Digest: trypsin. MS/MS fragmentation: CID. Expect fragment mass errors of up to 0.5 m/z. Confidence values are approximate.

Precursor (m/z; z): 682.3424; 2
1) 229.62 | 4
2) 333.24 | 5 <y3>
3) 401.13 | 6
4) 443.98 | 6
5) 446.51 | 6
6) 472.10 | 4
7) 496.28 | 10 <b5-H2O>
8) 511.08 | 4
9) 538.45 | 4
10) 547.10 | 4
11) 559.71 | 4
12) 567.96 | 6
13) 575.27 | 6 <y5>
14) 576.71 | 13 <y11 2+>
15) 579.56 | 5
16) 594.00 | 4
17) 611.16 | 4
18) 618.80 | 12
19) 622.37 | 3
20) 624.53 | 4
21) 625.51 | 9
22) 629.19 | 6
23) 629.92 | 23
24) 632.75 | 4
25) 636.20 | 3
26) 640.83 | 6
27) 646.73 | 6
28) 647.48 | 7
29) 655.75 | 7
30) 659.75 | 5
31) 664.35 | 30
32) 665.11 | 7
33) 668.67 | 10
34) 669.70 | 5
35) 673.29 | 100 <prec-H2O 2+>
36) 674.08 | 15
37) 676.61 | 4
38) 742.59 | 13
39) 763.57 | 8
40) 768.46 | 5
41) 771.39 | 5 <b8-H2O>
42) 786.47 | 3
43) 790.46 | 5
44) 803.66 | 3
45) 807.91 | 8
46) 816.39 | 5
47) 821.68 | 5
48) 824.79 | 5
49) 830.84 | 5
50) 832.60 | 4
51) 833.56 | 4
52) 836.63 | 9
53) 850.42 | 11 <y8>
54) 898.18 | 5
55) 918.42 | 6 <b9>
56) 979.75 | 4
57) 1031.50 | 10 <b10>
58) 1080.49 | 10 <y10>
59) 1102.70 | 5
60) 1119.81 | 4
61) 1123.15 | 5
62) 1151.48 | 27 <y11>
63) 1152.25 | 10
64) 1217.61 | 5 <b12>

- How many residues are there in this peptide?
  13 amino acid residues.

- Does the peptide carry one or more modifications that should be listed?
  The answer is no.

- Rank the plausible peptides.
  LVATESGMELGEK
Confidence: 0.99

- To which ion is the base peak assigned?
  You are looking at prec-H2O 2+ at m/z 673.29, which corresponds to the whole peptide after loss of water.

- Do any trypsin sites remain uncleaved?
  None were missed.

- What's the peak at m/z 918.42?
  At m/z 918.42 the ion is b9, which denotes the first 9 residues (LVATESGME), charge 1+.